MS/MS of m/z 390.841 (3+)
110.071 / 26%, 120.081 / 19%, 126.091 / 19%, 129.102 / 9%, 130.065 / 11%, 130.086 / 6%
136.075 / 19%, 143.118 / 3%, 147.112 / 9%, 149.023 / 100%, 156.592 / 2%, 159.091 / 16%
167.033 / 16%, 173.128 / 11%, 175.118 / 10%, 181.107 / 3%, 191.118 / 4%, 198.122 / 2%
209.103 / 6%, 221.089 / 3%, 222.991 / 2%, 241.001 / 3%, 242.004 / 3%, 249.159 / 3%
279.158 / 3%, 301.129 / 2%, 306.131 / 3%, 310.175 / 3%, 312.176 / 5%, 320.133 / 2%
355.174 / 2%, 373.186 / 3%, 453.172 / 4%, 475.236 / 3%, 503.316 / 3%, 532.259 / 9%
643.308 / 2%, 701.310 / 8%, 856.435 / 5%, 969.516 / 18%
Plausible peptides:
- HAEDWGYHR (confidence 99%)
Theoretical neutral mass: 1169.5003 Da
Explained intensity: 30%
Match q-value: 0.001
Peak assignments: 110.071 imm(H) | 136.075 imm(Y) | 156.592 y2++ | 159.091 imm(W) | 175.118 y1+ | 181.107 a2+ | 209.103 b2+ | 312.176 y2+ | 320.133 b5++ | 453.172 b4+ | 475.236 y3+ | 532.259 y4+ | 701.310 y5-NH3+

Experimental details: The proteins had been digested by trypsin. Acquisition instrument: Q Exactive. The peak lists were processed by MaxQuant, which moves fragments of known charge to their 1+ m/z.